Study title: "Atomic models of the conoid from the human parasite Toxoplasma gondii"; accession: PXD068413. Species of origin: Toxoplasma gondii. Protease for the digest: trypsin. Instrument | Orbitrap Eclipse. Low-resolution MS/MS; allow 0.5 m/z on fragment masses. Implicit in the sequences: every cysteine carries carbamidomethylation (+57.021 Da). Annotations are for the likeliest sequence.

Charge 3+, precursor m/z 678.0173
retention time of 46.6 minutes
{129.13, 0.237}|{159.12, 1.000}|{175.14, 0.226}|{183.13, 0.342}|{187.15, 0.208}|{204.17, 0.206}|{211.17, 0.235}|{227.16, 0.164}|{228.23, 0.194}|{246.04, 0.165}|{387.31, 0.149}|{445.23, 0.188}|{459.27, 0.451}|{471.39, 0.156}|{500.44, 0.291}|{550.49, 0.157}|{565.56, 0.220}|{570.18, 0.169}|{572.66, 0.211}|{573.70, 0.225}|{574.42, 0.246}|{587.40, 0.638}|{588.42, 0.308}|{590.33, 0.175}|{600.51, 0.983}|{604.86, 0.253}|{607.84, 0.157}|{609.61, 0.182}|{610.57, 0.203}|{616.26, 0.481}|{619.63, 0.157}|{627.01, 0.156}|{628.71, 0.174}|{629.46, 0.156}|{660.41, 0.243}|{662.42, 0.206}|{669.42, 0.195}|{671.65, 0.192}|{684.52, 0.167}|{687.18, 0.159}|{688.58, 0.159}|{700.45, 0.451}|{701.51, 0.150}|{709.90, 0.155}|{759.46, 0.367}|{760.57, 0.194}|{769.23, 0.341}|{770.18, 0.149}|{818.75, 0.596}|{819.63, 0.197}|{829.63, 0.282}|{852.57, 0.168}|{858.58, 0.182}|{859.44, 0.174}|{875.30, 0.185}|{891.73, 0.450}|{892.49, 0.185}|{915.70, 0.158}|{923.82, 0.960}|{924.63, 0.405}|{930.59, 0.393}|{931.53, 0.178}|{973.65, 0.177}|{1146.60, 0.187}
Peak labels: 175.14 = y1+; 459.27 = y4+; 587.40 = y5+; 700.45 = y6+; 829.63 = y7+; 930.59 = y8+; 1146.60 = y10+; 573.70 = y10++; 769.23 = y13++; 818.75 = y14++; 875.30 = y15++; 923.82 = y16++; 616.26 = y16+++; 187.15 = b2+; 228.23 = y2-H2O+; 159.12 = a2+; 588.42 = y5+ iso1; 701.51 = y6+ iso1; 931.53 = y8+ iso1
Peptide: SVPIVKDM[+15.9949]SETEIQNVAR - 0.99
Modified residues: oxidation on M8 | Chemical formula: C85H146N24O31S | Mass error: -0.3 ppm | Share of listed intensity explained: 43% | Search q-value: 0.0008 | Species: Toxoplasma gondii | Precursor neutral mass: 2031.030 Da | Residues whose order the peaks leave open: S1-V2, K6-M8, S9-E10, N15-A17